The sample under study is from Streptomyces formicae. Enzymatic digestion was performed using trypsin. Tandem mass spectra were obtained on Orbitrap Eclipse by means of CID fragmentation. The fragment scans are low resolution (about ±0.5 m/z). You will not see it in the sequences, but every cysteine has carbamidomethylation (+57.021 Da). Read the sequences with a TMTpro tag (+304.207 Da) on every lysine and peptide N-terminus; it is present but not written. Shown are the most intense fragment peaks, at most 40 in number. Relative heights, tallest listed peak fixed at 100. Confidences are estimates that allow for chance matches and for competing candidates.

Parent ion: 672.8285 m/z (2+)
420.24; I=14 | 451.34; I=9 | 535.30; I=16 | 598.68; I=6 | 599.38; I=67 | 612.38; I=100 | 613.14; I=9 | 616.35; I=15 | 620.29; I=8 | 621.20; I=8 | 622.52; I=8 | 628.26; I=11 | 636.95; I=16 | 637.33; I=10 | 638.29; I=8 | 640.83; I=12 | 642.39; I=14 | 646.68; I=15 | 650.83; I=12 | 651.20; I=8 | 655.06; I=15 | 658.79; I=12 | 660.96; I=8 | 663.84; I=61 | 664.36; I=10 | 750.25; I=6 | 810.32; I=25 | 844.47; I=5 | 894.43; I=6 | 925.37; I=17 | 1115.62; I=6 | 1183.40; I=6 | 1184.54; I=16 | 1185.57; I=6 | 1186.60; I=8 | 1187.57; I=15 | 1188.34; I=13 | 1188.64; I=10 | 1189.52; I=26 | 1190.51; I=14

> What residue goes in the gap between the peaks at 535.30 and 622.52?
For a gap of 87.22, the match is serine (S), with residue mass 87.03.

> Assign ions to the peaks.
810.32 -> y7, 925.37 -> y8 +D, 420.24 -> b1 +D, 535.30 -> b2 +D, 622.52 -> b3 +S, 750.25 -> b5 +GA, 663.84 -> p-H2O++

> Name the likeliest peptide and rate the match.
#1 DDSGAWSFR, high, 99%

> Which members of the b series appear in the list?
b1, b2, b3 and b5.

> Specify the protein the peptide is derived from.
TerD domain-containing protein (KY5_5934c, A0A291QH69), residues 146 to 154.

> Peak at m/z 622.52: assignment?
m/z 622.52, ion b3, the first 3 residues (DDS), charge 1+.

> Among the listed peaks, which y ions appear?
y7 and y8.